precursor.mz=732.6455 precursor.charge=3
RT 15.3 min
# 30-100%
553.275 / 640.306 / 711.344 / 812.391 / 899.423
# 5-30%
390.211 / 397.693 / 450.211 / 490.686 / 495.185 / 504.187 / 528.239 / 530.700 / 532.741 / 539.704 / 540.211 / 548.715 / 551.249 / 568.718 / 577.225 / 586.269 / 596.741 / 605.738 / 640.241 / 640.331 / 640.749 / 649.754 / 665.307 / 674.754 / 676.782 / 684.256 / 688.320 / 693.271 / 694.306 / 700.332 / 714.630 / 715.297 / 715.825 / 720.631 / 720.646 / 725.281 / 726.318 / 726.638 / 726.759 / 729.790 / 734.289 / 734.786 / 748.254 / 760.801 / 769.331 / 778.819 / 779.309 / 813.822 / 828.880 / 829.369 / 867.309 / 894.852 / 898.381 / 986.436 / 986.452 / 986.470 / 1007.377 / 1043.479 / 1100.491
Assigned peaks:
ion	m/z
y4	390.21
y8-H2O++	397.69
y9++	450.21
b9-H2O++	504.19
b11-H3PO4++	528.24
b10-H2O++	539.70
b10++	548.72
y5	553.28
b11-NH3++	568.72
b11++	577.23
y13++	586.27
b12++	605.74
b13-H2O++	640.24
y6	640.31
y15++	665.31
b14-NH3++	684.26
y7	711.34
y16++	715.83
precursor-H2O+++	726.64
b15-H2O++	734.29
b15-NH3++	734.79
b6-H2O	748.25
b7-H3PO4	769.33
y8	812.39
y18++	828.88
b7	867.31
b18-H2O++	894.85
b19-H3PO4++	898.38
y9	899.42
y10	986.45
b9-H2O	1007.38
y11	1043.48
y12	1100.49
Interpretation: EDKS(ph)PETGTAGGSSTASYSAGR
Assignment confidence: high, 99%
Mods: phosphorylation on S4; Molecular formula: C84H135N26O41P; Error: +6.0 ppm; Explained intensity: 69%; Cleavages seen: 13 of 21; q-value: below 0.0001; Protein: Biorientation of chromosomes in cell division protein 1-like 1 (BOD1L1, Q8NFC6); Position in protein: 2472-2493; Protein's organism: Homo sapiens

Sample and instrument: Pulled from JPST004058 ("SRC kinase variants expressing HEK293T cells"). Sample: Homo sapiens. The sample: strain: HEK293T; material: cell lysate; extract: TiO2 phosphopeptide enrichment. Proteins were cut into peptides with trypsin.